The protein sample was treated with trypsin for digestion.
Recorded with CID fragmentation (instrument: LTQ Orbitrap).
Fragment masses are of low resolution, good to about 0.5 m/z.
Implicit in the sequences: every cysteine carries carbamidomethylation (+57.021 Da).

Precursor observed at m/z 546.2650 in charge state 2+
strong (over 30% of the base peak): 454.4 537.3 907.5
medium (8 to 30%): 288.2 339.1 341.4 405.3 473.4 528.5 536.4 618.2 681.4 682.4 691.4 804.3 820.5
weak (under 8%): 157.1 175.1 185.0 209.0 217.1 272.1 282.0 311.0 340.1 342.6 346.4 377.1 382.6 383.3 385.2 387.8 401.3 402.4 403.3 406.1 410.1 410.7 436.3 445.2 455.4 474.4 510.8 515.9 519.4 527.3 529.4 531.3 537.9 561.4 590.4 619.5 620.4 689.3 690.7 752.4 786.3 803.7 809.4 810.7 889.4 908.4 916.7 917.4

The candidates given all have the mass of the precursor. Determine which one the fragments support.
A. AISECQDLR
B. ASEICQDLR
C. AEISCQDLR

Option A.

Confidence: secure
Labelled peaks: 907.5 (y7+), 454.4 (y7++), 537.3 (p-H2O++), 691.4 (y5+), 288.2 (y2+), 804.3 (b7+), 820.5 (y6+), 403.3 (y3+), 531.3 (y4+), 917.4 (b8+), 689.3 (b6+), 510.8 (y8++), 175.1 (y1+), 786.3 (b7-H2O+), 346.4 (y5++), 385.2 (y3-H2O+), 908.4 (y7+ isotope), 401.3 (b4+)